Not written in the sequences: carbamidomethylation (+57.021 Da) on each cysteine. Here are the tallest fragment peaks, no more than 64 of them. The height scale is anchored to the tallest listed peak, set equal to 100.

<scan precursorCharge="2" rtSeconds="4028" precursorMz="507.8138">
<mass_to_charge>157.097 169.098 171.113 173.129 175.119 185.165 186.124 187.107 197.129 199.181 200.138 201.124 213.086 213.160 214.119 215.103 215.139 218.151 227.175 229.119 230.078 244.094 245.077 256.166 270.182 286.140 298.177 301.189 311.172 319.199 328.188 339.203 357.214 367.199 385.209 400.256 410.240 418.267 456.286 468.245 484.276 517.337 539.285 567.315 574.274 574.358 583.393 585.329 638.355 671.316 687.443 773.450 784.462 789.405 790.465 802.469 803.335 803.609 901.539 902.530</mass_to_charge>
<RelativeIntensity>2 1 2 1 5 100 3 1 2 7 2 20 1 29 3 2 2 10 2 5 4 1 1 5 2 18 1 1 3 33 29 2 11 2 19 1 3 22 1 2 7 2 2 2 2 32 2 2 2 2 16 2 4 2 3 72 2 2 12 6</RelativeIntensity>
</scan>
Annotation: 218.151 (y2 +AK) | 319.199 (y3 +T) | 418.267 (y4 +V) | 517.337 (y5 +V) | 574.358 (y6 +G) | 687.443 (y7 +I) | 802.469 (y8 +D) | 901.539 (y9 +V) | 213.160 (b2 +LV) | 328.188 (b3 +D) | 200.138 (y2-18) | 201.124 (y2-17) | 301.189 (y3-18) | 400.256 (y4-18) | 784.462 (y8-18) | 185.165 (a2) | 157.097 (internal GV) | 171.113 (internal IG) | 187.107 (internal VD-28) | 215.103 (internal VD) | 229.119 (internal DI) | 256.166 (internal GVV) | 270.182 (internal IGV) | 286.140 (internal DIG) | 357.214 (internal GVVT) | 385.209 (internal VDIG)
Top hit: LVDIGVVTAK
Estimated confidence: 0.99
Modified residues: none
Chemical formula: C46H83N11O14
Intensity explained: 84%
Bonds covered: 8 of 9
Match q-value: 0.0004
Residues the ladder does not order: A9-K10

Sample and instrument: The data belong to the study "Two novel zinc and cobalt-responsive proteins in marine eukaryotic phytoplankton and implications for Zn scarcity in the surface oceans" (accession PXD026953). The digest was prepared with trypsin. Which instrument? Q Exactive.